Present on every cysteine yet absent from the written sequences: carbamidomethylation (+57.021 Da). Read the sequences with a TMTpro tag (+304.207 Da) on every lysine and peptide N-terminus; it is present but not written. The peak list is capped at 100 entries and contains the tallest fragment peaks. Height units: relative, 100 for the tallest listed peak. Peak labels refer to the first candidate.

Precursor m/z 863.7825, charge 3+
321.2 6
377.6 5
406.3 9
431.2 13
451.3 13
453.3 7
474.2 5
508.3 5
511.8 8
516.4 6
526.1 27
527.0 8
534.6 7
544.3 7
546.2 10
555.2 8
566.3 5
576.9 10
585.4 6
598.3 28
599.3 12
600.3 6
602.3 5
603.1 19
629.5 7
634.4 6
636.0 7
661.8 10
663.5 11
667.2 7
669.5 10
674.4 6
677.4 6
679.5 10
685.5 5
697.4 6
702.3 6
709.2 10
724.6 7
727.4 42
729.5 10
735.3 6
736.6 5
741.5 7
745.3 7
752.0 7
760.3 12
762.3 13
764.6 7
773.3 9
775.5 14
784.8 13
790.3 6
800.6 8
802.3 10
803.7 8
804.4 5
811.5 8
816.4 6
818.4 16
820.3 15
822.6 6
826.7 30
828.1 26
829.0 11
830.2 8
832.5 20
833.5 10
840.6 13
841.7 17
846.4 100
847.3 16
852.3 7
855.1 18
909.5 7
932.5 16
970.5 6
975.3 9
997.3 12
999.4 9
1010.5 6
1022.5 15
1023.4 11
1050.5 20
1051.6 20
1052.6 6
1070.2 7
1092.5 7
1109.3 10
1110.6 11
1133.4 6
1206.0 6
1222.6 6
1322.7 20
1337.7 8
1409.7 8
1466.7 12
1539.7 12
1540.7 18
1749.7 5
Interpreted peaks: 451.3 (y1), 526.1 (y6^2), 598.3 (y2), 599.3 (y2 M+1), 669.5 (b9^2), 727.4 (y3), 775.5 (y11-18^2), 784.8 (y11^2), 840.6 (y4), 909.5 (b5), 1022.5 (b6), 1023.4 (b6 M+1), 1050.5 (y6), 1070.2 (b16^2), 1222.6 (b8), 1337.7 (b9), 1539.7 (b11)
Hits:
- SEDCILSLDSDPLLEM(+15.99)K, 0.99
PTMs: oxidation on M16 | Theoretical neutral mass: 2588.3211 Da | Mass error: +1.8 ppm | Bond coverage: 9 of 16 | Source protein: Wings apart-like protein homolog (WAPL, Q7Z5K2) | Location: 248-264 | Species: Homo sapiens | Measured neutral mass: 2588.326 Da

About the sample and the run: The sample originates from Homo sapiens. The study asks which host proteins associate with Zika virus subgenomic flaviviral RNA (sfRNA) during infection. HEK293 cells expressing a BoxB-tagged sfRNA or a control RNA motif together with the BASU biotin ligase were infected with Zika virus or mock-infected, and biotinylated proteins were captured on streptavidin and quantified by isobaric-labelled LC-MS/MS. Recorded for this sample: strain: HEK293; material: streptavidin pulldown of cell lysate; extract: biotinylated proteins (BASU proximity labelling, streptavidin enrichment); mixed conditions: ZIKV sfRNA-BoxB or control RNA motif, Zika virus or mock infection. Protein digestion was performed with trypsin. The mass spectrometer used was Q Exactive HF, with CID as the fragmentation method. The fragment scans are low resolution (about ±0.5 m/z).